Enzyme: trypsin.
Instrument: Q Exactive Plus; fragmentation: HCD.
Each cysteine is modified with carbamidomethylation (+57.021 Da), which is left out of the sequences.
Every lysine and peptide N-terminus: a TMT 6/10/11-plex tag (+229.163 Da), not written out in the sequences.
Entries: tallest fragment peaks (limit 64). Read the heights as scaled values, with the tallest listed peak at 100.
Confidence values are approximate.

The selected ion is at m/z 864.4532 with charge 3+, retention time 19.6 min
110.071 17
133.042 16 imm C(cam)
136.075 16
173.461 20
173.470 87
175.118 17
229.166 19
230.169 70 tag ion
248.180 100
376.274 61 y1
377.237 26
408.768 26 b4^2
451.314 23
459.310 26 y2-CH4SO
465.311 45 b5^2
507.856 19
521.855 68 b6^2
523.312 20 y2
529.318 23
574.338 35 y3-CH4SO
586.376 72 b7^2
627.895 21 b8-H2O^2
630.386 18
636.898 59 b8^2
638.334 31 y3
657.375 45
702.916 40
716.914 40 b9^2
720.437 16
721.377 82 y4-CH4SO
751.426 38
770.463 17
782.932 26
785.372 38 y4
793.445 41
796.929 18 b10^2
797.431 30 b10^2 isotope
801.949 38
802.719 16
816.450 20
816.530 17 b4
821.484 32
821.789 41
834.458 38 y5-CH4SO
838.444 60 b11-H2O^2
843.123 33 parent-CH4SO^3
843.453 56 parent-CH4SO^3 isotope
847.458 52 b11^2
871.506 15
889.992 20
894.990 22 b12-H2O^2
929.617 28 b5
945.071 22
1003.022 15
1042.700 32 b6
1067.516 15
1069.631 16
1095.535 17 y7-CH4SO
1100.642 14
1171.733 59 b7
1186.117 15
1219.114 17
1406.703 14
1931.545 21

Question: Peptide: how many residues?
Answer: A total of 16 residues.

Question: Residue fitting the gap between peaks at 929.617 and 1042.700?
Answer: The match is leucine or isoleucine (L/I): gap 113.083, residue mass 113.084.

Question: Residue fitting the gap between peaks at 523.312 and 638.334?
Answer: The gap equals 115.022 and corresponds to aspartate (D), which has a residue mass of 115.027.

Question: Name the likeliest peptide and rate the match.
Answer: KAGTLLETCCTIM[+15.9949]DM[+15.9949]K
Confidence: secure

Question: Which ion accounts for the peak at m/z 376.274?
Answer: At m/z 376.274: y1, corresponding to the last residue (K), charge 1+.

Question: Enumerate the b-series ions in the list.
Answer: b4, b5, b6, b7, b8, b9, b10 and b11.

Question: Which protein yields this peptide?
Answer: CRAL-TRIO domain-containing protein (CTHT_0016350, G0S286, Chaetomium thermophilum), residues 171 to 186.